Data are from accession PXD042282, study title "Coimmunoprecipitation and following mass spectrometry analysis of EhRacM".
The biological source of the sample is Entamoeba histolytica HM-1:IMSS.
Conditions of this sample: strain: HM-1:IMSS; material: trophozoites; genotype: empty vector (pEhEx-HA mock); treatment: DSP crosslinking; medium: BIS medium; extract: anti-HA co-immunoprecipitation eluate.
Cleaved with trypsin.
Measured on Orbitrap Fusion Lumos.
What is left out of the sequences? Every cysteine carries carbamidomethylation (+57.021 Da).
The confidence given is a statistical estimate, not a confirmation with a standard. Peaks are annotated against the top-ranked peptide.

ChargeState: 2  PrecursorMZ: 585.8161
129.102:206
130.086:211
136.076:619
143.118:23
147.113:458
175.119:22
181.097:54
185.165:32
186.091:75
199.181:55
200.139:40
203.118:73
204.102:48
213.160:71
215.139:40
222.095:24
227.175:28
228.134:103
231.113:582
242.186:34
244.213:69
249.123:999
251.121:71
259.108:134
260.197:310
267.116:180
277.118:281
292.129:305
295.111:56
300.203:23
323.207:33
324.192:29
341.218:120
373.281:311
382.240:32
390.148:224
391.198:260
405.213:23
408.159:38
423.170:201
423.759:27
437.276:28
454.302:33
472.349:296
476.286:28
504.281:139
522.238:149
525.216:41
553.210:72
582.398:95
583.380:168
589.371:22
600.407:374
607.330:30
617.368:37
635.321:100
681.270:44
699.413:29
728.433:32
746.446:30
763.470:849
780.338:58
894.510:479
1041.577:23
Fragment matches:
a2: 249.123
y6: 763.470
imm Y: 136.076
y7: 894.510
y1: 147.113
y5: 600.407
y3: 373.281
y2: 260.197
internal YQ: 292.129
y4: 472.349
b2: 277.118
internal YQV: 391.198
b3-H2O: 390.148
y1-NH3: 130.086
y1-H2O: 129.102
internal MYQ: 423.170
internal MY-CO: 267.116
y5-NH3: 583.380
internal MYQV: 522.238
internal YQVL: 504.281
b2-H2O: 259.108
internal QVL: 341.218
internal QV: 228.134
b4-H2O: 553.210
internal VL: 213.160
b6-H2O: 780.338
internal MY: 295.111
internal LL-CO: 199.181
b5-H2O: 681.270
internal QV-CO: 200.139
b3: 408.159
y2-H2O: 242.186
internal QVLL: 454.302
internal VL-CO: 185.165
y6(2+): 382.240
y6-NH3: 746.446
internal LL: 227.175
y8: 1041.577
Likeliest peptide: EFMYQVLLK
Assignment confidence: 0.99
Modified residues: none | Calculated mass: 1169.6155 Da | Matched intensity: 83% | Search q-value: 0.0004 | Protein match: Malate dehydrogenase, putative (EHI_165350, C4M213) | Neutral mass: 1169.618 Da | Residues the ladder does not order: none